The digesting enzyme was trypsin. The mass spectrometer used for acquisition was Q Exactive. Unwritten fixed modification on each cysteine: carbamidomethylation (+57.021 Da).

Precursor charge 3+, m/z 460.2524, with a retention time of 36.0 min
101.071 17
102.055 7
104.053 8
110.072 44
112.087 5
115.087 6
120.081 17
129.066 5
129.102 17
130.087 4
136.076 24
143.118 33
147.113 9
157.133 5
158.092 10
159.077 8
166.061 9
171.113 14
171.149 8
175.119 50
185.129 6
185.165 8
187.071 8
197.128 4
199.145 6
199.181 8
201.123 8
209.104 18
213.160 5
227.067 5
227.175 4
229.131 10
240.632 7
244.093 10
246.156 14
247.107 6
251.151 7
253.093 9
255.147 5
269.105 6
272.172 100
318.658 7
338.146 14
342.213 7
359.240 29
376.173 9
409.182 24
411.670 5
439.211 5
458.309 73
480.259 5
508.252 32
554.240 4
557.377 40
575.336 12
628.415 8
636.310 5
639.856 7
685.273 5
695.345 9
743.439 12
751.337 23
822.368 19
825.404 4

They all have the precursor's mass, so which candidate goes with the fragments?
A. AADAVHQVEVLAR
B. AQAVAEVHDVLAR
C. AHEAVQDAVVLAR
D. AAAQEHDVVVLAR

Choice C (AHEAVQDAVVLAR). b and y ions matched in the spectrum: 4 for A, 4 for B, 16 for C and 6 for D.

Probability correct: 99%
Fragment ions:
imm(Q) 101.071
imm(E) 102.055
imm(H) 110.072
imm(R-NH3) 112.087
internal AV-CO 143.118
internal LA-CO 157.133
y1-NH3 158.092
internal DA-CO 159.077
internal AV 171.113
internal VV-CO 171.149
y1 175.119
internal LA 185.129
internal VL-CO 185.165
internal DA 187.071
internal VV 199.145
b2 209.104
internal VL 213.160
y2-NH3 229.131
internal QD 244.093
y2 246.156
b6++ 318.658
b3 338.146
y3-NH3 342.213
y3 359.240
b7++ 376.173
b4 409.182
y4 458.309
a5 480.259
b5 508.252
y5 557.377
y6 628.415
b6 636.310
y7 743.439
b7 751.337
b8 822.368